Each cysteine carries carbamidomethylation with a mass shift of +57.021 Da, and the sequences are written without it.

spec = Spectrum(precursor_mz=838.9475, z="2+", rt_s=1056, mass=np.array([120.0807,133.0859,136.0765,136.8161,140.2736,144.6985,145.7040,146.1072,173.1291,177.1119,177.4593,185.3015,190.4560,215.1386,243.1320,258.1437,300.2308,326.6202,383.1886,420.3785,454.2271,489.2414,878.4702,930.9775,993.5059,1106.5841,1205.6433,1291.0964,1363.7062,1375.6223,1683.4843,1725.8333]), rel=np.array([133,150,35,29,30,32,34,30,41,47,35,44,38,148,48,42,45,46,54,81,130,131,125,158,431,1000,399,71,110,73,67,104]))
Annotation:
- 136.0765: Y immonium
- 215.1386: a2
- 243.1320: b2
- 258.1437: int. SAV
- 383.1886: b4-18
- 454.2271: b5-18
- 489.2414: y4
- 878.4702: y7
- 993.5059: y8
- 1106.5841: y9
- 1205.6433: y10
- 1363.7062: y12
Hits: {"ELASAVIDYLLENAR": "99%"}
Molecular formula: C74H121N19O25
Theoretical neutral mass: 1675.8781 Da
Precursor error: +1.4 ppm
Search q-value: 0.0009
Measured neutral mass: 1675.880 Da

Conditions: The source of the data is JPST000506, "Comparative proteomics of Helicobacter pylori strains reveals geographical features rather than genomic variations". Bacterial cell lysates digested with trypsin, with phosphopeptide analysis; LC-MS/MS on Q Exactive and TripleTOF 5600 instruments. The sample: organism: Helicobacter pylori. Proteolysis was carried out with trypsin.